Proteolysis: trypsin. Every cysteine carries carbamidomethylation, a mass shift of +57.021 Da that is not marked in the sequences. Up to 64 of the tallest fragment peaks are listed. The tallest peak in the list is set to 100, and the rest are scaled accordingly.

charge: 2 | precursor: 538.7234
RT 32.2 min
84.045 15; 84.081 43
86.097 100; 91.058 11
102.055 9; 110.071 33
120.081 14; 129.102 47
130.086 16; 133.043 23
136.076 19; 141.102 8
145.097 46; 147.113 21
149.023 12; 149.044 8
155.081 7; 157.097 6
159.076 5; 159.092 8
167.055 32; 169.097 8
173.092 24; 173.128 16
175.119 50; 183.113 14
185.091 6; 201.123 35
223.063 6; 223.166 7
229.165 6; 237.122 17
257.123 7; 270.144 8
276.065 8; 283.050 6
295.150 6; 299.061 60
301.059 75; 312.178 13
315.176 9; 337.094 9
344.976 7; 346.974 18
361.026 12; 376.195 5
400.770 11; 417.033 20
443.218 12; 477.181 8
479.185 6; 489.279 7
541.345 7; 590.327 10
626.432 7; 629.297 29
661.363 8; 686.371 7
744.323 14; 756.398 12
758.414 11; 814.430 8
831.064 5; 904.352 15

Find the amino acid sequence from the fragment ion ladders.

The neutral mass of the precursor (m/z 538.7234, 2+) is 1075.432 Da.

From a start of water plus a proton (19.018), the y ions read from the C-terminal end:
y1 175.119: +156.101 = R
y2 312.178: +137.059 = H
y3 443.218: +131.040 = M
y4 629.297: +186.079 = W
y5 744.323: +115.026 = D
y6 904.352: +160.029 = C(+57.02)
From the final y ion to the whole peptide (MH+): 172.09 = possibly A + T (order not shown)

Putting the steps together: <gap 172.09>CDWMHR. This is not a full sequence.

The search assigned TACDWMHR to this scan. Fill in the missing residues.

172.09 Da is TA, whose residues add up to 172.085.
Peptide mass: 1075.433 Da (calculated).

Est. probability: 99%
Fragment matches: {"175.119": "y1", "145.097": "a2", "110.071": "imm H", "629.297": "y4", "173.092": "b2", "133.043": "imm C(cam)", "904.352": "y6", "744.323": "y5", "312.178": "y2", "443.218": "y3", "159.092": "imm W", "155.081": "b2-H2O", "295.150": "y2-NH3"}